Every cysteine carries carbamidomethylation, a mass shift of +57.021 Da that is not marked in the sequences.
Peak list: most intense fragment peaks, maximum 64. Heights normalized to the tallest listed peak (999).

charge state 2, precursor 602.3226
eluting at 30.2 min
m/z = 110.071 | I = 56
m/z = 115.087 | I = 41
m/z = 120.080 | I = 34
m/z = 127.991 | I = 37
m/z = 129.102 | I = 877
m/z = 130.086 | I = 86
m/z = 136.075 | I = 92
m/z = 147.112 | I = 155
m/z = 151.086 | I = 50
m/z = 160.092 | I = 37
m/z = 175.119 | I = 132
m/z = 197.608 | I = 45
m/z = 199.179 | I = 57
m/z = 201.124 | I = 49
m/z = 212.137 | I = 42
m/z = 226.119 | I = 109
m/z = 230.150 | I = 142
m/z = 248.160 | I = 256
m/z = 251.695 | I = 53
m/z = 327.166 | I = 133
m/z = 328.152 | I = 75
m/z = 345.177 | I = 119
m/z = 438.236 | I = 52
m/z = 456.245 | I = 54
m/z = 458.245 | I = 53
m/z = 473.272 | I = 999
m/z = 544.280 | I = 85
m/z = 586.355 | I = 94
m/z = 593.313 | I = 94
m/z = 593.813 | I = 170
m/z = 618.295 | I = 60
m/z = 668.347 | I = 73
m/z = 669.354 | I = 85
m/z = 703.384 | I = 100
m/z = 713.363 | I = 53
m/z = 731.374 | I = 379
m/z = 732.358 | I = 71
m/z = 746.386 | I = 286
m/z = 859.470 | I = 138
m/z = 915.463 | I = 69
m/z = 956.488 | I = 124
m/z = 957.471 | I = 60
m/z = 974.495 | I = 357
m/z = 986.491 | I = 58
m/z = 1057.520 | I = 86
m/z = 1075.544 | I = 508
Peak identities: 147.112 is y1 +K | 248.160 is y2 +T | 473.272 is y4 +PQ | 586.355 is y5 +I | 746.386 is y6 +C | 859.470 is y7 +I | 974.495 is y8 +D | 1075.544 is y9 +T | 230.150 is b2 +KT | 345.177 is b3 +D | 618.295 is b5 +IC | 731.374 is b6 +I | 956.488 is b8 +PQ | 129.102 is y1-H2O | 130.086 is y1-NH3 | 456.245 is y4-NH3 | 957.471 is y8-NH3 | 212.137 is b2-H2O | 327.166 is b3-H2O | 328.152 is b3-NH3 | 713.363 is b6-H2O | 703.384 is a6 | 593.313 is parent-H2O(2+) | 593.813 is parent-NH3(2+) | 226.119 is internal PQ
Peptide: KTDICIPQTK (99%)
Molecular formula: C51H90N14O17S
Explained intensity: 81%
Bonds covered: 8 of 9
From protein: Calmegin (CLGN, O14967)
Position in protein: 507-516

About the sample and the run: The sample under study is from Homo sapiens. Sample conditions: material: retinal pigment epithelium, organelle-enriched fraction; clinical group: early AMD (Minnesota Grading System stage 2). Protein cleavage by trypsin. For these measurements the instrument was Orbitrap Fusion Lumos.